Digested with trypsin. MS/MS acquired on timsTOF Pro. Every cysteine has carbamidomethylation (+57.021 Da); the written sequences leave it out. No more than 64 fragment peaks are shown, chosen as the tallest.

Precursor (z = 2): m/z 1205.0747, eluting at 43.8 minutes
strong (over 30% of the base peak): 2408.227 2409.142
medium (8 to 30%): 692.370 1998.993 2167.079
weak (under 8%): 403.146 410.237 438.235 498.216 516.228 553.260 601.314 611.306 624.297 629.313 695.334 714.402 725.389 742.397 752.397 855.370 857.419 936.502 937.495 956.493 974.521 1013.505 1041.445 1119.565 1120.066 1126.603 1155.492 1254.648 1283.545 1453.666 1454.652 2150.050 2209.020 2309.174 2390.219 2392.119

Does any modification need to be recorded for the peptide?
Yes. To be listed: deamidation on N18.

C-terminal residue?
The residue is lysine (K).

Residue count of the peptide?
The peptide is 22 residues long.

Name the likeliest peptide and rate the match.
ISEDALLDVGIQNWCAAN(+0.98)GYAK
Match probability: 98%

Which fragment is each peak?
2409.142	prec
553.260	y5
629.313	b6
956.493	b9
516.228	b5
742.397	b7
624.297	y6
857.419	b8
855.370	y8
695.334	y7
1283.545	y11
1155.492	y10
438.235	y4
1453.666	y13
611.306	b6-H2O
1126.603	b11
498.216	b5-H2O
714.402	a7
601.314	a6
403.146	int(SEDA)
1041.445	y9
1013.505	b10
2209.020	y20
1254.648	b12

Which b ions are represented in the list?
b5, b6, b7, b8, b9, b10, b11 and b12.

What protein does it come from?
OAR protein (CCNA_00974, A0A0H3C6X0), residues 745 to 766.

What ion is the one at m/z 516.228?
The peak at m/z 516.228 is b5: the first 5 residues (ISEDA), charge 1+.